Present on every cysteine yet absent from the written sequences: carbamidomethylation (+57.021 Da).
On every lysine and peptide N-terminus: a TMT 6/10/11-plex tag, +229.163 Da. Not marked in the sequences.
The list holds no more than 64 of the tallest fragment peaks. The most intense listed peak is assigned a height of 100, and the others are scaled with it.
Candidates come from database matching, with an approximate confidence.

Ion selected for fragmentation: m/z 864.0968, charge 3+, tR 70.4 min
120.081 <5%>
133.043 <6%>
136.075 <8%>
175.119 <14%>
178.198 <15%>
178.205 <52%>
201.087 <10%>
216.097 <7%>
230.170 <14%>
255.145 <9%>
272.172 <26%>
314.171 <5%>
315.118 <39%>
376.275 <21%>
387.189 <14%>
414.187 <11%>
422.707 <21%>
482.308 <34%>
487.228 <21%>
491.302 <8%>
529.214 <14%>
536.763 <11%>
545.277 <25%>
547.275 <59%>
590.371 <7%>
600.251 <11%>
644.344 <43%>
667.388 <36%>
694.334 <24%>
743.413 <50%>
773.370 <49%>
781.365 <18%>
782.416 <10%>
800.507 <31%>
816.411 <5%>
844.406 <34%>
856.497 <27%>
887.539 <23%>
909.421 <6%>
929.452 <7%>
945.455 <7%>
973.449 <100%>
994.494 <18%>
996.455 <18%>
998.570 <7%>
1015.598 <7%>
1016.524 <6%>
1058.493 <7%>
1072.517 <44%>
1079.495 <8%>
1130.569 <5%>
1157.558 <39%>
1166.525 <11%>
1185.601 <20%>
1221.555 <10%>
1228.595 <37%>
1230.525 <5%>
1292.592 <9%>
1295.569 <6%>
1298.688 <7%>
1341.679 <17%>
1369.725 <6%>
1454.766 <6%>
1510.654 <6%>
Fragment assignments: {"imm(Y)": 136.075, "y1": 175.119, "int. EA": 201.087, "intact tag": 230.170, "y2-NH3": 255.145, "y2": 272.172, "y4": 482.308, "b3": 547.275, "y6": 667.388, "y12-H2O 2+": 694.334, "b5": 773.370, "y7": 782.416, "a6": 816.411, "b6": 844.406, "y8": 929.452, "a7": 945.455, "b7": 973.449, "y9-CH4SO": 994.494, "y9": 1058.493, "b8": 1072.517, "y10-CH4SO": 1157.558, "b9": 1185.601, "y10": 1221.555, "y11-CH4SO": 1228.595, "y11": 1292.592, "b10": 1298.688, "y12-CH4SO": 1341.679, "b11": 1369.725, "y13-CH4SO": 1454.766}
Top hit: AMDPEAEVLLAYEM[Oxidation]N[Deamidated]GQPLPR
Est. probability: 0.99
Modified residues: oxidation on M14 and deamidation on N15
Theoretical neutral mass: 2589.2658 Da
Intensity explained: 54%
Cleavages seen: 15 of 20
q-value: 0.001
Neutral mass: 2589.269 Da
Order taken from the database: A1-D3, P4-E5, G16-Q17, P18-L19

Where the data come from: The sample analysed here came from Mus musculus. Recorded for this sample: run type: fraction series; material: liver; genotype: Hlcs floxed; time: 24 h fasted; tmt mix: eGFP-injected control and iCre-injected Hlcs liver knockout; fraction: 21. Digestion: trypsin. The mass spectrometer used was Orbitrap Fusion Lumos, with HCD as the fragmentation method.